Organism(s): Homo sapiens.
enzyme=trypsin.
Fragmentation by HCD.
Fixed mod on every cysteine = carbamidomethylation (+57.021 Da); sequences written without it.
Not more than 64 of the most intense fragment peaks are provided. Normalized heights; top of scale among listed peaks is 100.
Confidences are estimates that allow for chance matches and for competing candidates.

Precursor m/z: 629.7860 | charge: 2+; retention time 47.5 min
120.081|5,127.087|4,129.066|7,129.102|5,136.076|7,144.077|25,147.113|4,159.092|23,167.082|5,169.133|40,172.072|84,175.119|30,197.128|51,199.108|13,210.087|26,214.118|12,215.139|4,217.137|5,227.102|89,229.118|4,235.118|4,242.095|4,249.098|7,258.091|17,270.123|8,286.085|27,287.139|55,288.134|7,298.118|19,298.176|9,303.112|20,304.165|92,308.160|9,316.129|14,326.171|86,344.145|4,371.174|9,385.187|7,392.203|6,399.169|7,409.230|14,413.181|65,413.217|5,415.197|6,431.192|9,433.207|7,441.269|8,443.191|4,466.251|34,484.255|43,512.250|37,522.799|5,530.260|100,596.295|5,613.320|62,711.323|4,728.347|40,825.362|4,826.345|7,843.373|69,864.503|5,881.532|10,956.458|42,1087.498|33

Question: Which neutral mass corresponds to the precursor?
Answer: It comes to 1257.557 Da, via (m/z − 1.00728) × 2.

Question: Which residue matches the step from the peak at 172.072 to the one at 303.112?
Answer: The peaks are 131.040 apart, matching methionine (M) with residue mass 131.040.

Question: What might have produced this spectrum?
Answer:
#1 [Carbamyl]-QMLDDFGPHR [99%]

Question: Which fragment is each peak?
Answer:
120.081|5 immonium F,127.087|4 unknown,129.066|7 unknown,129.102|5 unknown,136.076|7 unknown,144.077|25 a1,147.113|4 unknown,159.092|23 unknown,167.082|5 unknown,169.133|40 unknown,172.072|84 b1,175.119|30 y1,197.128|51 unknown,199.108|13 unknown,210.087|26 unknown,214.118|12 unknown,215.139|4 unknown,217.137|5 unknown,227.102|89 unknown,229.118|4 unknown,235.118|4 unknown,242.095|4 unknown,249.098|7 unknown,258.091|17 unknown,270.123|8 unknown,286.085|27 b2-NH3,287.139|55 unknown,288.134|7 unknown,298.118|19 unknown,298.176|9 unknown,303.112|20 b2,304.165|92 unknown,308.160|9 unknown,316.129|14 unknown,326.171|86 unknown,344.145|4 LDD internal,371.174|9 unknown,385.187|7 unknown,392.203|6 y3-NH3,399.169|7 b3-NH3,409.230|14 y3,413.181|65 y7-H2O 2+,413.217|5 unknown,415.197|6 unknown,431.192|9 unknown,433.207|7 unknown,441.269|8 unknown,443.191|4 unknown,466.251|34 y4,484.255|43 unknown,512.250|37 unknown,522.799|5 unknown,530.260|100 unknown,596.295|5 y5-NH3,613.320|62 y5,711.323|4 y6-NH3,728.347|40 y6,825.362|4 y7-H2O,826.345|7 y7-NH3,843.373|69 y7,864.503|5 unknown,881.532|10 unknown,956.458|42 y8,1087.498|33 y9

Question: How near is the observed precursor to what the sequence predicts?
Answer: The calculated value is m/z 629.7853, and the resulting error is +1.1 ppm.